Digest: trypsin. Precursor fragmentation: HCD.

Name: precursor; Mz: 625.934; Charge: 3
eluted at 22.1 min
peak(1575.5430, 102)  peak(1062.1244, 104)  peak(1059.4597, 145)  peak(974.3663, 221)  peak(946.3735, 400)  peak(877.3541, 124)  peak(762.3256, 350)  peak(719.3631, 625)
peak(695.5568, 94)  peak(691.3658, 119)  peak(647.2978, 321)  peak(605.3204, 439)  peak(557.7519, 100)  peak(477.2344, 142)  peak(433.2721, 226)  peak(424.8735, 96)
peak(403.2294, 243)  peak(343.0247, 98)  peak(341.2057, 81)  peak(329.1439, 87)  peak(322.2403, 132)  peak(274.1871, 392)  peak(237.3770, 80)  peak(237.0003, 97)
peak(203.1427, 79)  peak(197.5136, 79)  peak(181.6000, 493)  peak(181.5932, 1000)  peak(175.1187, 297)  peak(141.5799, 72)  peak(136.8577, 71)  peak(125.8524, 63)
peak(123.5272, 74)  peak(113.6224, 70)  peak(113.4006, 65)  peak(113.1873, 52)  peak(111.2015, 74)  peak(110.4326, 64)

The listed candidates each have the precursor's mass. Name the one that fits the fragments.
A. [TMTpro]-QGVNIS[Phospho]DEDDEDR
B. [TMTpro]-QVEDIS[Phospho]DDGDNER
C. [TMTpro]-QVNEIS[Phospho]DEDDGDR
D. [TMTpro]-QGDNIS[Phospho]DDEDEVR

D, that is, [TMTpro]-QGDNIS[Phospho]DDEDEVR. Matched b and y ions per candidate: 2 for A, 2 for B, 2 for C and 9 for D.

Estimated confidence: confident, 99%
Fragment annotation:
* 175.12 = y1
* 274.19 = y2
* 403.23 = y3
* 647.30 = y5
* 762.33 = y6
* 877.35 = y7
* 433.27 = b1
* 605.32 = b3
* 719.36 = b4
* 946.37 = y8-H3PO4
* 1059.46 = y9-H3PO4
* 691.37 = a4